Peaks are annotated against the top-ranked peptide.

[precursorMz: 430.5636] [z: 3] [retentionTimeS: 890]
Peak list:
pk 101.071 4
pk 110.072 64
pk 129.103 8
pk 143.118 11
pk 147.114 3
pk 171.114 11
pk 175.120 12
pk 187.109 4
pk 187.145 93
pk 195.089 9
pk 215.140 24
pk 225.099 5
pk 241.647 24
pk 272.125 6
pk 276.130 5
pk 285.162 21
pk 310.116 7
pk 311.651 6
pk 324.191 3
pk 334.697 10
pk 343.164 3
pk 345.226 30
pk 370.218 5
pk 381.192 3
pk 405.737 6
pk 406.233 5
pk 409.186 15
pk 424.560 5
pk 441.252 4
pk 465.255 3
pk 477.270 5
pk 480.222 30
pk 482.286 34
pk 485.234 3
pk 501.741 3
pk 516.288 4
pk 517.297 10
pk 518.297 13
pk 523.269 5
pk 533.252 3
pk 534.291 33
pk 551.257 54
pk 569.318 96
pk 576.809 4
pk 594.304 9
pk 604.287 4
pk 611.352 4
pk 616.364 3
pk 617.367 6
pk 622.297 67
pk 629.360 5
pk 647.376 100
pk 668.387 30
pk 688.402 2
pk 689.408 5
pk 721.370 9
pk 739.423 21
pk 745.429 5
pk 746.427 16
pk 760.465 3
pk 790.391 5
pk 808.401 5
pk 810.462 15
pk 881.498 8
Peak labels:
- y1, 175.120
- y3, 345.226
- y4, 482.286
- y4²⁺, 241.647
- y5, 569.318
- y5²⁺, 285.162
- y6, 668.387
- y6²⁺, 334.697
- y7, 739.423
- y7²⁺, 370.218
- y8, 810.462
- y8²⁺, 405.737
- y9, 881.498
- y9²⁺, 441.252
- y12²⁺, 576.809
- b2, 195.089
- b3, 310.116
- b4, 409.186
- b5, 480.222
- b6, 551.257
- b6²⁺, 276.130
- b7, 622.297
- b7²⁺, 311.651
- b8, 721.370
- b9, 808.401
- b11²⁺, 501.741
- y4-NH3, 465.255
- b6-H2O, 533.252
- b7-H2O, 604.287
- b9-H2O, 790.391
- a4, 381.192
- a6, 523.269
- a7, 594.304
- p-H2O³⁺, 424.560
- internal VA-CO, 143.118
- internal VA, 171.114
- internal VS, 187.109
- internal SH, 225.099
- internal GDV, 272.125
- internal GDVA, 343.164
- imm(H), 110.072
Candidates, best first:
* HGDVAAAVSHGLR [very high]
Modified residues: none
Chemical formula: C54H88N20O17
Explained intensity: 65%
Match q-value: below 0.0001
From protein: Dihydropteroate synthase (folP, A0A4P6HL65)
Location: 58-70
Neutral mass: 1288.669 Da
Residues the ladder does not order: none

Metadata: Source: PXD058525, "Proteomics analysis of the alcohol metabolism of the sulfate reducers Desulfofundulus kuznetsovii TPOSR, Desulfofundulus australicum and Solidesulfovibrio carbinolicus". Conditions of this sample: material: cells; genotype: wild type; treatment: electron donor: methanol; dose: 20 mM; medium: sulfate basal medium with cobalt and vitamin B12; time: mid-exponential phase. Digestion was done with trypsin. Fragmentation was carried out by HCD, with Orbitrap Exploris 480 as the instrument.